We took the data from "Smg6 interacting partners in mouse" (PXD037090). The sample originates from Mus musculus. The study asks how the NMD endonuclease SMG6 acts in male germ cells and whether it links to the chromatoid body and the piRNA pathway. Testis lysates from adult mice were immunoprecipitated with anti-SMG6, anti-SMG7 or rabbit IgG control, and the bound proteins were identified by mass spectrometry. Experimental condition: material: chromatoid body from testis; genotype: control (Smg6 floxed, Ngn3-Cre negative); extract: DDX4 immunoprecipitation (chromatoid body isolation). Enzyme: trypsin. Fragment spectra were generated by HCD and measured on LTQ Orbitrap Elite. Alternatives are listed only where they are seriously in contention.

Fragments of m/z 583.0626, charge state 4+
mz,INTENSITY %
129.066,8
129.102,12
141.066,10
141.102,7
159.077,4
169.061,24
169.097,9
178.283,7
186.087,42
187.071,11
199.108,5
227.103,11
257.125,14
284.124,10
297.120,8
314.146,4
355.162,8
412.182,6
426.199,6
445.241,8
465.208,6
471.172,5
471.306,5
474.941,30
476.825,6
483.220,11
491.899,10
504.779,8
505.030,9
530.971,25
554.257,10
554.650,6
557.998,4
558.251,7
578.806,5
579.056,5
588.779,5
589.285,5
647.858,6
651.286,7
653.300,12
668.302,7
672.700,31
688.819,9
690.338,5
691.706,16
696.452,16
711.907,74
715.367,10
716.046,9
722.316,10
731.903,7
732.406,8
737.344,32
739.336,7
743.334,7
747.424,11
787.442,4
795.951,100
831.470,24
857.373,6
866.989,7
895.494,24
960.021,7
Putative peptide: GQAGPEGAAPAPEEDKKPKPARK - 0.99
Modified residues: none
Formula: C100H165N31O33
Theoretical neutral mass: 2328.2186 Da
Mass error: +1.2 ppm
Share of listed intensity explained: 71%
Cleavages seen: 13 of 22
Organism: Mus musculus
Order not shown by the fragments: G1-Q2, P12-D15, P18-K19, P20-K23
Annotated peaks: int(AG) 129.066, y1-H2O 129.102, int(AP-CO) 141.102, b2-NH3 169.061, int(AP) 169.097, b2 186.087, int(PE-CO) 199.108, int(PE) 227.103, b3 257.125, int(GPE) 284.124, b4-NH3 297.120, b4 314.146, int(AGPE) 355.162, int(PEGAA) 426.199, int(PEED) 471.172, y4 471.306, y12 3+ 474.941, y8 2+ 476.825, y14 3+ 530.971, y15 3+ 554.650, prec-NH3 4+ 578.806, prec-NH3 4+ isotope 579.056, b8 668.302, y19 3+ 672.700, y20 3+ 691.706, y6 696.452, y12 2+ 711.907, b9-NH3 722.316, b9 739.336, y13 2+ 747.424, y14-NH3 2+ 787.442, y14 2+ 795.951, y15 2+ 831.470, y16 2+ 866.989, y17 2+ 895.494, y18 2+ 960.021
Further peaks fit a co-eluting peptide: ADAGKDANNPAENGDAKTDQAQK (4+, m/z 583.02): b2 187.071, b6 558.251, y6 690.338, b8 743.334, b9 857.373